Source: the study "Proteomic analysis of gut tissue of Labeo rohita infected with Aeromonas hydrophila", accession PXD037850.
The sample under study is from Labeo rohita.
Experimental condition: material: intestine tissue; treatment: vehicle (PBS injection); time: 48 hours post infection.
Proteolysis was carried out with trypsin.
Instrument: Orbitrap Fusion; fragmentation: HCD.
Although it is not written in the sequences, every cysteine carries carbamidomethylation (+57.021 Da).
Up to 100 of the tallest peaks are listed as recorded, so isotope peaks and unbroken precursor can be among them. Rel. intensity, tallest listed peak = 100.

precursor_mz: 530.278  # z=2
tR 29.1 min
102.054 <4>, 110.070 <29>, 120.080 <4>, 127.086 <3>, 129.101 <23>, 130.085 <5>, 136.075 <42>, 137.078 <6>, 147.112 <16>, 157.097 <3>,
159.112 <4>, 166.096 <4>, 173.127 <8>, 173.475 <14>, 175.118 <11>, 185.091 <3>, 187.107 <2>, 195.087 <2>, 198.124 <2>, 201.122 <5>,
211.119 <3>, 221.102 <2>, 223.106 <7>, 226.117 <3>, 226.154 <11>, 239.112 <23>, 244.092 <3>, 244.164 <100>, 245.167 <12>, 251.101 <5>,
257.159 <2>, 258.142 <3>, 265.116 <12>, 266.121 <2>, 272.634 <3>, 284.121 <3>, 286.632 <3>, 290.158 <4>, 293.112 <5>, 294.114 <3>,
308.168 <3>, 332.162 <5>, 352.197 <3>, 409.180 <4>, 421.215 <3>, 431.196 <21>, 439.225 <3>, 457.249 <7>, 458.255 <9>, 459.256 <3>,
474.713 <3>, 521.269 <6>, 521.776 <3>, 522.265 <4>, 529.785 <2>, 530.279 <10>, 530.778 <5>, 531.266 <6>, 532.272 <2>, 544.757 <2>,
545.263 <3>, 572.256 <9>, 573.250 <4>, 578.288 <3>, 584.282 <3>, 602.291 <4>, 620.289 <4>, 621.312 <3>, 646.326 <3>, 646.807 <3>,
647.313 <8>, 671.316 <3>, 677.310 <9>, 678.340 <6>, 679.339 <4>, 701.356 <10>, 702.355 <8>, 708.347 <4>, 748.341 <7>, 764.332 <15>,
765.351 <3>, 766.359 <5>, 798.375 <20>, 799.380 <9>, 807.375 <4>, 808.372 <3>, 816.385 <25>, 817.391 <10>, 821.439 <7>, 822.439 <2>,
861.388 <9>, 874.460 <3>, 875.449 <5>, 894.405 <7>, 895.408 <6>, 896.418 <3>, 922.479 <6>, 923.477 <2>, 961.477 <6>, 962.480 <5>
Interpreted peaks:
147.112 → y1
244.164 → y2
458.255 → y4
621.312 → y5
708.347 → y6
821.439 → y7
922.479 → y8
239.112 → b2
352.197 → b3
439.225 → b4
602.291 → b5
701.356 → b6
816.385 → b7
129.101 → y1-18
130.085 → y1-17
226.154 → y2-18
221.102 → b2-18
421.215 → b4-18
584.282 → b5-18
798.375 → b7-18
211.119 → a2
521.269 → prec-18^2+
173.127 → internal-LS-28
201.122 → internal-LS
223.106 → internal-SY-28
251.101 → internal-SY
110.070 → Imm-H
136.075 → Imm-Y
137.078 → Imm-Y iso1
245.167 → y2 iso1
459.256 → y4 iso1
702.355 → b6 iso1
799.380 → b7-18 iso1
817.391 → b7 iso1
822.439 → y7 iso1
923.477 → y8 iso1
Proposed sequence: HTLSYVDPK (high)
Calculated mass: 1058.5397 Da
Explained intensity: 58%
Backbone bonds with an ion: 8 of 8
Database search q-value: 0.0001
Measured neutral mass: 1058.541 Da
Residues the ladder does not order: none